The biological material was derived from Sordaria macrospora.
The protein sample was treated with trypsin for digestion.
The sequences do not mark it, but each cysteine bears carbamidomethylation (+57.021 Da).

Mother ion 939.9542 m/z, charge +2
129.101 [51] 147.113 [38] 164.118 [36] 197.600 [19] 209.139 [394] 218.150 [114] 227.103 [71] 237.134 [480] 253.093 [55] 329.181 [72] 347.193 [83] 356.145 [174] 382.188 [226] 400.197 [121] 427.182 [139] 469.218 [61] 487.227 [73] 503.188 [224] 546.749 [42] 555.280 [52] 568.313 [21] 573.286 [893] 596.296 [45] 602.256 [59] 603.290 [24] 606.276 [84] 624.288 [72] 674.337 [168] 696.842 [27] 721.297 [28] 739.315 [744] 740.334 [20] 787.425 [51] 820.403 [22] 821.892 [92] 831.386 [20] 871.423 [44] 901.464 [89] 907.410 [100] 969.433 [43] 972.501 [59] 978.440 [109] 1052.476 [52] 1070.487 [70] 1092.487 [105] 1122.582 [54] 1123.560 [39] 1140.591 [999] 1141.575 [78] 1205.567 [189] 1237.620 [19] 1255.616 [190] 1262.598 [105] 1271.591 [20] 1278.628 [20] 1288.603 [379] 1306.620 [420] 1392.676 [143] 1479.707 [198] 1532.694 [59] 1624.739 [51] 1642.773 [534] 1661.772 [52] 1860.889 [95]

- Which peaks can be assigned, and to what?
  147.113 -> y1; 218.150 -> y2; 347.193 -> y3; 573.286 -> y5; 674.337 -> y6; 787.425 -> y7; 901.464 -> y8; 972.501 -> y9; 1140.591 -> y11; 1255.616 -> y12; 1392.676 -> y13; 696.842 -> y13^2; 1479.707 -> y14; 1642.773 -> y15; 821.892 -> y15^2; 871.423 -> y16^2; 237.134 -> b2; 400.197 -> b3; 487.227 -> b4; 624.288 -> b5; 739.315 -> b6; 907.410 -> b8; 978.440 -> b9; 1092.487 -> b10; 546.749 -> b10^2; 1205.567 -> b11; 603.290 -> b11^2; 1306.620 -> b12; 831.386 -> b15^2; 129.101 -> y1-18; 329.181 -> y3-18; 555.280 -> y5-18; 1122.582 -> y11-18; 1123.560 -> y11-17; 382.188 -> b3-18; 469.218 -> b4-18; 606.276 -> b5-18; 1288.603 -> b12-18; 209.139 -> a2; 596.296 -> a5; 1278.628 -> a12; 227.103 -> internal-PE; 253.093 -> internal-HD; 356.145 -> internal-PEE; 427.182 -> internal-PEEA; 503.188 -> internal-YSHD; 568.313 -> internal-PAANLT

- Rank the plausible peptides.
  HVYSHDPAANLTPEEAK (confidence 0.99)

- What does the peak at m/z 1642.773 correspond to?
  The peak at m/z 1642.773 is the ion y15, which here means the last 15 residues (YSHDPAANLTPEEAK), charge 1+.

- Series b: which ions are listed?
  b2, b3, b4, b5, b6, b8, b9, b10, b11, b12 and b15.

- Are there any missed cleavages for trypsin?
  There are none.